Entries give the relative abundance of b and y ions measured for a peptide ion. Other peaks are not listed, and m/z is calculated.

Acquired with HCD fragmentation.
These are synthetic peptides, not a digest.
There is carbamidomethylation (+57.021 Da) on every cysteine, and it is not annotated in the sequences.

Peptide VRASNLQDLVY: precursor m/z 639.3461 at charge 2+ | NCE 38
<pre>
182.0812;9 <y1>
256.1768;2 <b2>
281.1496;4 <y2>
321.1901;4 <b6^2+>
385.2194;2 <b7^2+>
414.2459;2 <b4>
442.7329;4 <b8^2+>
528.2889;17 <b5>
641.3729;14 <b6>
769.4315;6 <b7>
884.4584;100 <b8>
997.5425;17 <b9>
1096.6110;2 <b10>
</pre>

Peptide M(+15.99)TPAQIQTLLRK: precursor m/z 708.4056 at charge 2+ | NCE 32
<pre>
147.1128;19 <y1>
249.0903;33 <b2>
303.2139;7 <y2>
346.1431;1 <b3>
416.2980;6 <y3>
417.1802;3 <b4>
500.3191;5 <y8^2+>
529.3820;5 <y4>
535.8376;5 <y9^2+>
545.2388;4 <b5>
584.3641;100 <y10^2+>
630.4297;14 <y5>
634.8879;6 <y11^2+>
758.4883;35 <y6>
871.5724;29 <y7>
999.6309;21 <y8>
1070.6681;13 <y9>
1167.7208;76 <y10>
1268.7686;3 <y11>
</pre>

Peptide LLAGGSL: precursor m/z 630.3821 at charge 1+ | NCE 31
<pre>
132.1019;23 <y1>
219.1339;32 <y2>
227.1754;100 <b2>
298.2125;30 <b3>
333.1768;19 <y4>
404.2140;64 <y5>
412.2554;23 <b5>
499.2875;37 <b6>
</pre>

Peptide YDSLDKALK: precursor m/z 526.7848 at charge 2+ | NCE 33
<pre>
147.1128;73 <y1>
260.1969;48 <y2>
279.0975;64 <b2>
331.2340;23 <y3>
366.1296;17 <b3>
387.7396;27 <y7^2+>
445.2531;20 <y8^2+>
459.3289;30 <y4>
574.3559;43 <y5>
594.2406;5 <b5>
687.4399;17 <y6>
774.4720;100 <y7>
793.3727;13 <b7>
889.4989;78 <y8>
906.4567;13 <b8>
</pre>

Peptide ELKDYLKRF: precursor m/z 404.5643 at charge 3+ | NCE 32
<pre>
166.0863;22 <y1>
282.1868;7 <y4^2+>
322.1874;25 <y2>
363.7185;26 <y5^2+>
421.2320;15 <y6^2+>
450.2823;100 <y3>
485.2794;14 <y7^2+>
563.3664;43 <y4>
726.4297;20 <y5>
841.4567;30 <y6>
</pre>

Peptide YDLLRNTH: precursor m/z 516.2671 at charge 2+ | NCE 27
<pre>
156.0768;84 <y1>
257.1244;10 <y2>
279.0975;38 <b2>
320.6799;3 <y5^2+>
371.1674;4 <y3>
377.2219;100 <y6^2+>
392.1816;17 <b3>
434.7354;32 <y7^2+>
505.2657;2 <b4>
527.2685;29 <y4>
640.3525;33 <y5>
661.3668;6 <b5>
753.4366;48 <y6>
775.4097;10 <b6>
868.4636;37 <y7>
876.4574;74 <b7>
</pre>

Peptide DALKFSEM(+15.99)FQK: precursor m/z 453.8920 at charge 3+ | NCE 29
<pre>
147.1128;43 <y1>
187.0713;57 <b2>
275.1714;9 <y2>
285.1412;5 <y4^2+>
300.1554;5 <b3>
422.2398;34 <y3>
428.2504;2 <b4>
466.7128;3 <y7^2+>
530.7603;83 <y8^2+>
569.2752;31 <y4>
575.3188;9 <b5>
587.3022;100 <y9^2+>
622.8208;12 <y10^2+>
662.3508;7 <b6>
698.3178;9 <y5>
785.3498;26 <y6>
791.3934;9 <b7>
932.4182;60 <y7>
938.4288;2 <b8>
</pre>

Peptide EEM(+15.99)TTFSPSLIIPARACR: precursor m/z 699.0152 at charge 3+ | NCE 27
<pre>
175.1190;4 <y1>
259.0925;4 <b2>
365.6925;3 <y6^2+>
406.1279;4 <b3>
422.2345;6 <y7^2+>
478.7766;3 <y8^2+>
535.3186;1 <y9^2+>
578.8346;2 <y10^2+>
627.3610;45 <y11^2+>
670.8770;79 <y12^2+>
730.3777;3 <y6>
744.4112;100 <y13^2+>
794.9351;61 <y14^2+>
843.4618;5 <y7>
845.4589;53 <y15^2+>
918.9766;11 <y16^2+>
956.5458;3 <y8>
</pre>

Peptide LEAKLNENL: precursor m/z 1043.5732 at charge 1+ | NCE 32
<pre>
243.1339;51 <b2>
246.1448;7 <y2>
314.1711;35 <b3>
375.1874;3 <y3>
442.2660;36 <b4>
489.2303;3 <y4>
555.3501;100 <b5>
602.3144;7 <y5>
669.3930;29 <b6>
730.4094;33 <y6>
798.4356;34 <b7>
801.4465;39 <y7>
912.4785;17 <b8>
930.4891;16 <y8>
</pre>

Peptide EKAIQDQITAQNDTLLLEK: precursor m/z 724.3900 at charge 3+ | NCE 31
<pre>
147.1128;86 <y1>
258.1448;64 <b2>
276.1554;71 <y2>
329.1819;36 <b3>
389.2395;100 <y3>
407.2087;14 <b7^2+>
442.2660;21 <b4>
502.3235;79 <y4>
514.2745;36 <b9^2+>
549.7931;14 <b10^2+>
570.3246;14 <b5>
615.4076;36 <y5>
670.8439;14 <b12^2+>
685.3515;57 <b6>
716.4553;50 <y6>
813.4101;93 <b7>
831.4822;50 <y7>
835.4232;21 <b15^2+>
945.5251;86 <y8>
1073.5837;36 <y9>
1098.5790;29 <b10>
1144.6208;43 <y10>
1245.6685;36 <y11>
</pre>

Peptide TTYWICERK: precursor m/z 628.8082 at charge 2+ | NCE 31
<pre>
147.1128;3 <y1>
203.1026;27 <b2>
303.2139;12 <y2>
353.1892;2 <y5^2+>
366.1660;14 <b3>
432.2565;7 <y3>
446.2289;20 <y6^2+>
527.7606;62 <y7^2+>
552.2453;10 <b4>
578.2844;19 <y8^2+>
592.2872;62 <y4>
665.3293;2 <b5>
705.3712;98 <y5>
891.4506;100 <y6>
1054.5139;62 <y7>
1155.5615;3 <y8>
</pre>